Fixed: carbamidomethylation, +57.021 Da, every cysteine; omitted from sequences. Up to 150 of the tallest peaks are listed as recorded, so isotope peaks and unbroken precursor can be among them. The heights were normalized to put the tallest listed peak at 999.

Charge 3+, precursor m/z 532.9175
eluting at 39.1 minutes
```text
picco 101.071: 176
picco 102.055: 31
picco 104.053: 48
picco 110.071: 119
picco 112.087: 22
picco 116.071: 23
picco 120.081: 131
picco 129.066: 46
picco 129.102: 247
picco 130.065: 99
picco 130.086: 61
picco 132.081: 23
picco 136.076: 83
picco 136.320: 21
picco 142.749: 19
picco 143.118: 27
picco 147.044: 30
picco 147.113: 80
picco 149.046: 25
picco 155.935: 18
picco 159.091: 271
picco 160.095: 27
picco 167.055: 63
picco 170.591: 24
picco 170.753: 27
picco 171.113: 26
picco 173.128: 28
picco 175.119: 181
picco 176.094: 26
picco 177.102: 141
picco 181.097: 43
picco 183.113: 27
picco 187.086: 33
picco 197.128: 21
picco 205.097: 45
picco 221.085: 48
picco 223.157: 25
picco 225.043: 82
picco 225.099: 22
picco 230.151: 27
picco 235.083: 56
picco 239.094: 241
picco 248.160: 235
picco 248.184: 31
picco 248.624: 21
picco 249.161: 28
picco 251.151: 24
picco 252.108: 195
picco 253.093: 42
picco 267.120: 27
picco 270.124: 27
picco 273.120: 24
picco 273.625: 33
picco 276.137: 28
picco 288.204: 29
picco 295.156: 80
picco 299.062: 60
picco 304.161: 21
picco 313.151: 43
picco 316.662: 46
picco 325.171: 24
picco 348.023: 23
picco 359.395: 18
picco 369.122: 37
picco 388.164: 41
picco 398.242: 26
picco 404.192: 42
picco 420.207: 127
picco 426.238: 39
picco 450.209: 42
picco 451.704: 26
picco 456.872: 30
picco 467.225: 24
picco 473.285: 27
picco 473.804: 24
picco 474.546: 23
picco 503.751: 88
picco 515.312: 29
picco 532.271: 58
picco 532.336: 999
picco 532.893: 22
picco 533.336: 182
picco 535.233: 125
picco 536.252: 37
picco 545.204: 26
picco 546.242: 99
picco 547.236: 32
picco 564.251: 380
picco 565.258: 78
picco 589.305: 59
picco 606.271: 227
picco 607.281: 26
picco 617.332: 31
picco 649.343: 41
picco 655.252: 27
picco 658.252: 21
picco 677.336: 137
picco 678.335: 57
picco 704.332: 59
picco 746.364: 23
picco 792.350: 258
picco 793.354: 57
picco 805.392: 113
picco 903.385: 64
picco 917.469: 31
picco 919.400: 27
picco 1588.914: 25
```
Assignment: NHPTNIQWADGDTK [0.99]
Modifications: none | Molecular formula: C68H101N21O24 | Error: -1.4 ppm | Intensity explained: 45% | Source protein: AP-5 complex subunit zeta-1 (AXG93_786s1020, A0A176WIW2) | Protein positions: 545-558 | Observed mass: 1595.731 Da
Labelled peaks: 564.251 is b5, 159.091 is immonium W, 792.350 is y7, 129.102 is y1-H2O, 248.160 is y2, 606.271 is y6, 252.108 is b2, 101.071 is immonium Q, 677.336 is b6, 420.207 is y4, 535.233 is y5, 110.071 is immonium H, 805.392 is b7, 546.242 is b5-H2O, 147.113 is y1, 565.258 is b5 isotope, 903.385 is y8-NH3, 130.086 is y1-NH3, 793.354 is y7 isotope, 678.335 is b6 isotope, 235.083 is b2-NH3, 313.151 is int(PTN), 450.209 is b4, 388.164 is y7-NH3 2+, 649.343 is a6, 536.252 is a5, 273.625 is b5-H2O 2+, 249.161 is y2 isotope, 160.095 is immonium W isotope, 230.151 is y2-H2O, 451.704 is y8-H2O 2+, 116.071 is y2-NH3 2+

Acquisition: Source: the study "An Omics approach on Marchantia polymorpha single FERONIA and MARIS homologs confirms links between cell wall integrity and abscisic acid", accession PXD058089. The sample is from Marchantia polymorpha. Sample details: run type: fraction series; material: thallus with rhizoids; pooled conditions: Tak-1, Tak-2, Mpfer-1, Mpmri-1; extract: strong cation exchange fractionation; fraction: SCX fraction 8. Digestion protease: trypsin. How were the spectra acquired? On Q Exactive Plus, using HCD.